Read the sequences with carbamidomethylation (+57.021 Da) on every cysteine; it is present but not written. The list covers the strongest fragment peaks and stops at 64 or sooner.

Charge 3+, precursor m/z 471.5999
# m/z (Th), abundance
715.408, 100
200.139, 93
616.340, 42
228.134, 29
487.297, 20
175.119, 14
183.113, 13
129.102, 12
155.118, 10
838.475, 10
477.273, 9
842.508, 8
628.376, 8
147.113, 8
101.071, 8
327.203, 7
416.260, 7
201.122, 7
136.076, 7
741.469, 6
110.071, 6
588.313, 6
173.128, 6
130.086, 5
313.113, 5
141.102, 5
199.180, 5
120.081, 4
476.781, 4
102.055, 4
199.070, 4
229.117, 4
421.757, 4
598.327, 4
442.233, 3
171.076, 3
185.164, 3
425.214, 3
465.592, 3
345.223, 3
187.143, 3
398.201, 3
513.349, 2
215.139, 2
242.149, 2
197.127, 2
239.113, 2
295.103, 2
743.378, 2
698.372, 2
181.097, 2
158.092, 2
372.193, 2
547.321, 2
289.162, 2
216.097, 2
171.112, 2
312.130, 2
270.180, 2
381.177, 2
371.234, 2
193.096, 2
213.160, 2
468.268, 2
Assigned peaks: 147.113 is y1, 513.349 is y4, 628.376 is y5, 371.234 is y6^2, 842.508 is y7, 421.757 is y7^2, 216.097 is b2, 129.102 is y1-H2O, 130.086 is y1-NH3, 476.781 is y8-H2O^2, 477.273 is y8-NH3^2, 199.070 is b2-NH3, 312.130 is b3-H2O, 313.113 is b3-NH3, 425.214 is b4-H2O, 101.071 is a1, 465.592 is parent-H2O^3
Proposed sequence: QSNIQTLDRPIK
Match probability: 90%
Not ruled out: none
Modified residues: none
Source protein: BTB/POZ domain-containing protein KCTD16 (Kctd16, Q5DTY9)
Protein positions: 335-346
Protein's organism: Mus musculus
Neutral mass: 1411.778 Da
Residues whose order the peaks leave open: Q1-S2, N3-Q5, R9-I11

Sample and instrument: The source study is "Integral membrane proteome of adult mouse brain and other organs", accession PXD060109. Organism: Mus musculus. Protease: trypsin.